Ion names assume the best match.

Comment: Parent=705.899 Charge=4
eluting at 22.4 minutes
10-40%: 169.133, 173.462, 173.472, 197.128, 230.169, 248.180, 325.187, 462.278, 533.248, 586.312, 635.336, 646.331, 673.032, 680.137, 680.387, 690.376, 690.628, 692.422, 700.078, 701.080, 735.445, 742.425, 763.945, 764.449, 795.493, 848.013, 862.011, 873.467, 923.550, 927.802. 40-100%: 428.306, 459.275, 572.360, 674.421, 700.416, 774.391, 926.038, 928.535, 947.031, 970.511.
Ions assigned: 169.133 (PV-CO internal); 197.128 (PV internal); 230.169 (intact tag); 325.187 (PVQ internal); 459.275 (b3+); 533.248 (y4+); 572.360 (b4+); 646.331 (y5+); 700.416 (b5+); 735.445 (b10++); 763.945 (b11++); 764.449 (b11++ iso1); 774.391 (y6+); 795.493 (b6-H2O+); 862.011 (b13++); 873.467 (y7+); 926.038 (b14++); 928.535 (b7+); 947.031 (y15++); 970.511 (y8+)
Interpretation: (tmt)-TGALQLDPSK(tmt)GPVQPVQITC(cam)PR [confident, 99%]
Chemical formula: C118[13C]8H212N32[15N]2O36S; Theoretical neutral mass: 2819.5733 Da; Protein match: DUF1996 domain-containing protein (CTHT_0027450, G0S751); Location: 146-167; Species: Chaetomium thermophilum; Stretches of unproven order: T1-A3, L6-D7, P8-K10, P12-V13, T19-R22

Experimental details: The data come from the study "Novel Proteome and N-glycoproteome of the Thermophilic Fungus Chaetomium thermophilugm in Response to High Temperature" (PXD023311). Derived from Thermochaetoides thermophila. Sample conditions: strain: CGMCC 3.17990; material: mycelium; medium: CCM medium; time: 3 days growth; temperature: 30, 50 and 55 °C mixed in one TMT set; fraction: 5. The digestion used trypsin. How were the spectra acquired? On Q Exactive Plus, using HCD.